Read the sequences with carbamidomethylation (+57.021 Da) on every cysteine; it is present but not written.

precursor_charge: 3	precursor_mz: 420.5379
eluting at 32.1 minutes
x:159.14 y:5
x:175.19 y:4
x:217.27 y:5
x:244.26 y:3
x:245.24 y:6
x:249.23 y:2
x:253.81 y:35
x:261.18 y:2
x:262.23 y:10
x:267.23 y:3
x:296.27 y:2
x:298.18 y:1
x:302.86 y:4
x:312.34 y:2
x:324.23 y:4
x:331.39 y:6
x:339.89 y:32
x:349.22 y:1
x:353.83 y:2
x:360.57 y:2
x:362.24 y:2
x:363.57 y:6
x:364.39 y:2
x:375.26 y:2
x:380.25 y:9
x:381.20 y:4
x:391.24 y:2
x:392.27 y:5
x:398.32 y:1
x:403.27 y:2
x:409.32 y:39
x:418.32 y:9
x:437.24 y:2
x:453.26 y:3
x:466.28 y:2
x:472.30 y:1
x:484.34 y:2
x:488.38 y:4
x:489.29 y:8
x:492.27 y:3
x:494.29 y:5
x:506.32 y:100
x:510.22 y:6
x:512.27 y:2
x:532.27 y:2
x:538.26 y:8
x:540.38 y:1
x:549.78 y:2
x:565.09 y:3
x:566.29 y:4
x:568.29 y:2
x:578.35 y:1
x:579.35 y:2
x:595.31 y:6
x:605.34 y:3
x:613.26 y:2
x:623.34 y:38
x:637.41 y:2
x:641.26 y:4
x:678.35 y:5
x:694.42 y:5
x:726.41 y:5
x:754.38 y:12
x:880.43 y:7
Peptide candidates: {"LEHWGMPFSR": 0.99}
PTMs: none | Theoretical neutral mass: 1258.5917 Da | Share of listed intensity explained: 70% | Bonds covered: 8 of 9 | Measured neutral mass: 1258.592 Da | Order not shown by the fragments: L1-E2
Identified fragments: {"imm. W": 159.14, "y(1)": 175.19, "y(2)-H2O": 244.26, "y(4)^2+": 253.81, "y(2)": 262.23, "y(8)^3+": 339.89, "b(3)-H2O": 362.24, "b(3)": 380.25, "y(3)-NH3": 392.27, "y(3)": 409.32, "y(4)-H2O": 488.38, "y(4)-NH3": 489.29, "y(4)": 506.32, "b(4)": 566.29, "b(5)-H2O": 605.34, "b(5)": 623.34, "y(5)": 637.41, "y(6)": 694.42, "b(6)": 754.38, "y(7)": 880.43}

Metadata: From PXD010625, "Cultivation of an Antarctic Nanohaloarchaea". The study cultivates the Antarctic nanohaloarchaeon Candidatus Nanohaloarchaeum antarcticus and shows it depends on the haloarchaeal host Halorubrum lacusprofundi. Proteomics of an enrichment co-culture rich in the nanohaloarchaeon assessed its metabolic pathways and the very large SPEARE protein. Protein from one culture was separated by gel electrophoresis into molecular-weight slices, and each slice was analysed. Experimental condition: run type: fraction series; organism: Candidatus Nanohaloarchaeum antarcticus with Halorubrum lacusprofundi (enrichment co-culture); material: cells (whole cell protein extract); extract: SDS-PAGE gel slice, in-gel trypsin digest; fraction: gel slice 52-95 kDa. The protein sample was treated with trypsin for digestion. Instrument of acquisition: Orbitrap Fusion Lumos. Expect fragment mass errors of up to 0.5 m/z.